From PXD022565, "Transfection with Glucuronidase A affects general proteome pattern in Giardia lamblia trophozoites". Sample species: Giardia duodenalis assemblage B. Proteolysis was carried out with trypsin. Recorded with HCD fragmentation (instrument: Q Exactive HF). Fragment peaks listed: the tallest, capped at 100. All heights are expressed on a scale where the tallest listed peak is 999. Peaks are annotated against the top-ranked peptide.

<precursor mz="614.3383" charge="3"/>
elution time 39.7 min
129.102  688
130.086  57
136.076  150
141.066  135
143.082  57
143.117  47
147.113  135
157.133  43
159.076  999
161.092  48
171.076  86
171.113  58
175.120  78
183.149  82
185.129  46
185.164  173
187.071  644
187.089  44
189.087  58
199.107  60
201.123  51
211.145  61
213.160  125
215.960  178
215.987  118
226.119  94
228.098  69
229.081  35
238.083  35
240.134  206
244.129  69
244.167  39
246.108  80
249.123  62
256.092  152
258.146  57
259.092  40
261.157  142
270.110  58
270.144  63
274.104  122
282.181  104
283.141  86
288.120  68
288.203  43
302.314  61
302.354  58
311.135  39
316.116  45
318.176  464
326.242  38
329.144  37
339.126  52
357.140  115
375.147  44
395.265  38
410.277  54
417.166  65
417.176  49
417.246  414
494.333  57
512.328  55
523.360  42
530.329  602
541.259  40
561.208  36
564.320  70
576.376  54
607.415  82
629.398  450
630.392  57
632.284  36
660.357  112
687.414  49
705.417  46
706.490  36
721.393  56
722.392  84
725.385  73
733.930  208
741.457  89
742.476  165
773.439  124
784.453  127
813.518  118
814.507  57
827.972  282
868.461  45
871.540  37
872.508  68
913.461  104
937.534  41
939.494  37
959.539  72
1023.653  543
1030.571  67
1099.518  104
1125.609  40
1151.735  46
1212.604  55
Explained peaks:
mz,ion
147.11,y1+
261.16,y2+
318.18,y3+
417.25,y4+
530.33,y5+
629.40,y6+
742.48,y7+
813.52,y8+
1023.65,y10+
512.33,y10++
1151.74,y11+
576.38,y11++
705.42,y13++
733.93,y14++
784.45,y15++
827.97,y16++
187.07,b2+
274.10,b3+
375.15,b4+
561.21,b6+
1099.52,b11+
1212.60,b12+
129.10,y1-H2O+
130.09,y1-NH3+
244.13,y2-NH3+
256.09,b3-H2O+
357.14,b4-H2O+
541.26,b11-H2O++
159.08,a2+
246.11,a3+
157.13,internal LA-CO
161.09,internal ST-CO
171.08,internal ST-H2O
183.15,internal PL-CO
185.13,internal LA
185.16,internal IV-CO
189.09,internal ST
211.15,internal PL
213.16,internal IV
240.13,internal EK-H2O
258.15,internal EK
259.09,internal EE
270.11,internal TGE-H2O
282.18,internal PLA
288.12,internal TGE
326.24,internal IVL
395.27,internal PLAI
410.28,internal KPLA
494.33,internal PLAIV
607.42,internal PLAIVL
Assignment: DASTGEEKPLAIVLVGNK
Reliability: 99%
Mass error: -0.6 ppm; Order taken from the database: D1-A2, P9-L10